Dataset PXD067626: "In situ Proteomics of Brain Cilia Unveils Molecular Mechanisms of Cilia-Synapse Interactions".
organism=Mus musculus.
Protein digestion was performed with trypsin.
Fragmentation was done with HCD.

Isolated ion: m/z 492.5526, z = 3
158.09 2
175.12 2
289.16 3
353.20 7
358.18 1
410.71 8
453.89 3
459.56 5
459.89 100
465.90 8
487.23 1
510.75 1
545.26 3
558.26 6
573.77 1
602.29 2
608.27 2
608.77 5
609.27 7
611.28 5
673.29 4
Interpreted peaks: 175.12 [y1]; 289.16 [y3]; 353.20 [b3^2]; 410.71 [b4^2]; 510.75 [b6^2]; 158.09 [y1-NH3]; 358.18 [y4-H3PO4]; 487.23 [y5-H3PO4]; 558.26 [y6-H3PO4]; 673.29 [y7-H3PO4]; 545.26 [b7-H3PO4^2]; 573.77 [b8-H3PO4^2]; 602.29 [b9-H3PO4^2]; 459.89 [parent-H3PO4^3]
Plausible peptides:
* (tmtpro)-REDDAES(ph)GGR (almost certain)
Molecular formula: C48[13C]7H92N17[15N]2O26P | Calculated mass: 1474.6374 Da | Error: -1.0 ppm | Matched intensity: 80% | Bonds covered: 5 of 9 | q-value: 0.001 | Protein: Band 4.1-like protein 1 (Epb41l1, Q9Z2H5) | Position in protein: 455-464 | Precursor neutral mass: 1474.636 Da | Order taken from the database: R1-D3, A5-E6